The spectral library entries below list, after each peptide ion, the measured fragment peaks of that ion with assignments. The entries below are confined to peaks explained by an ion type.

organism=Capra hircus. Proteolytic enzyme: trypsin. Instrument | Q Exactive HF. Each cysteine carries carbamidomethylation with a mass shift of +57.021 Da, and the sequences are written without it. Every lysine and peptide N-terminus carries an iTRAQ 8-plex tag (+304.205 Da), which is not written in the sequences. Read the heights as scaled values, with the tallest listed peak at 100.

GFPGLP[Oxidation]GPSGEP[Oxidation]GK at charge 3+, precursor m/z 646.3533
102.055 / 8 E immonium
224.103 / 11 GPS-H2O internal
242.114 / 14 GPS internal
299.135 / 4 GPSG internal
305.208 / 23 intact tag
311.195 / 32 y3²⁺
355.159 / 8 P[Oxidation]GPS internal
362.229 / 48 b1
371.156 / 18 PSGE internal
412.181 / 6 P[Oxidation]GPSG internal
451.313 / 29 y1
481.303 / 49 a2
496.273 / 6 y7²⁺
508.338 / 31 y2
509.297 / 92 b2
541.224 / 17 P[Oxidation]GPSGE internal
581.307 / 5 y9²⁺
606.359 / 5 b3
621.382 / 100 y3
635.375 / 4 a4
663.372 / 65 b4
732.420 / 4 y4-H2O
748.462 / 39 a5
750.428 / 4 y4
776.456 / 36 b5
807.449 / 15 y5
894.481 / 11 y6
946.523 / 8 b7
991.531 / 4 y7
1048.552 / 4 y8
Probability: 90%